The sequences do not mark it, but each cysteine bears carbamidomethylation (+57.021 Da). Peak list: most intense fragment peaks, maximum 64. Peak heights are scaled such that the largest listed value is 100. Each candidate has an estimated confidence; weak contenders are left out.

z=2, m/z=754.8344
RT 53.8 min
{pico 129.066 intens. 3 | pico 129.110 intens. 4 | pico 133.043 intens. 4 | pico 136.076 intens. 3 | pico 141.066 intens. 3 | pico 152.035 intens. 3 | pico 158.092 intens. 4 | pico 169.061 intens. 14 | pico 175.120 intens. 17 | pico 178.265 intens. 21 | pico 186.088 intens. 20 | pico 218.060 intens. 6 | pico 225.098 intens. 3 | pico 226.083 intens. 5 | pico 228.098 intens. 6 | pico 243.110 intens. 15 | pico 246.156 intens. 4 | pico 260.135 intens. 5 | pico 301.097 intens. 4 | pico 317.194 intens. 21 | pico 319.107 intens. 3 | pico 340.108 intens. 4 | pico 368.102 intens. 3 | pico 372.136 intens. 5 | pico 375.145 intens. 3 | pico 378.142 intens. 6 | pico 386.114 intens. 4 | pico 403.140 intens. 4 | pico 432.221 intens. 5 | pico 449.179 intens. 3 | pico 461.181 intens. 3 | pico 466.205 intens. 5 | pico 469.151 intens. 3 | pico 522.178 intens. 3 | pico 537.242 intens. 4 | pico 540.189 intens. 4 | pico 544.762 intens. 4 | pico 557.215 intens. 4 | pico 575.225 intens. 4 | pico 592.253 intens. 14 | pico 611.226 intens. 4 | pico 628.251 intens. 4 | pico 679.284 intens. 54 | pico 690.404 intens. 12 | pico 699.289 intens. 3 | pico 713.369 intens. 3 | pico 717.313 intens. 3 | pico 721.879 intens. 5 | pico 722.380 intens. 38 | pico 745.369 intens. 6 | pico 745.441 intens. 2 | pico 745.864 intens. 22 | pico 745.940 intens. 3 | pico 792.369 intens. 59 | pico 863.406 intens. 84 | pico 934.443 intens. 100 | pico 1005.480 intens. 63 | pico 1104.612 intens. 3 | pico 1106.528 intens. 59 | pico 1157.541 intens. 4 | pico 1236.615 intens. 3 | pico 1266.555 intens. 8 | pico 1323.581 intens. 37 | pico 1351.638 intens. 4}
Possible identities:
  GQGCTAAALSCDAAR - very high, 99%
Formula: C57H97N21O23S2
Precursor mass error: +2.3 ppm
Explained intensity: 76%
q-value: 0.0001
Protein: Transcriptional regulator protein, TetR family (RHE_CH00461, Q2KD04)
Residues: 95-109
Neutral mass: 1507.654 Da
Labelled peaks:
- 175.120: y1
- 246.156: y2
- 317.194: y3
- 432.221: y4
- 592.253: y5
- 679.284: y6
- 792.369: y7
- 863.406: y8
- 934.443: y9
- 1005.480: y10
- 1106.528: y11
- 1266.555: y12
- 1323.581: y13
- 186.088: b2
- 243.110: b3
- 403.140: b4
- 575.225: b6
- 544.762: y11-H2O++
- 717.313: y14-H2O++
- 169.061: b2-NH3
- 225.098: b3-H2O
- 226.083: b3-NH3
- 386.114: b4-NH3
- 557.215: b6-H2O
- 628.251: b7-H2O
- 699.289: b8-H2O
- 158.092: a2
- 375.145: a4
- 218.060: internal-GC
- 301.097: internal-GCT-H2O
- 319.107: internal-GCT
- 133.043: imm(C(cam))

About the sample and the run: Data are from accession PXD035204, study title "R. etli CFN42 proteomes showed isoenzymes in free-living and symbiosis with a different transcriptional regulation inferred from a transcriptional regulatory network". The sample under study is from Rhizobium etli CFN 42. Sample details: strain: CFN42; material: free-living cells; setting: free-living culture; time: 6 h growth; medium: minimal medium with ammonium chloride and succinate. Enzyme used for proteolysis: trypsin. Run on LTQ, fragmented with HCD.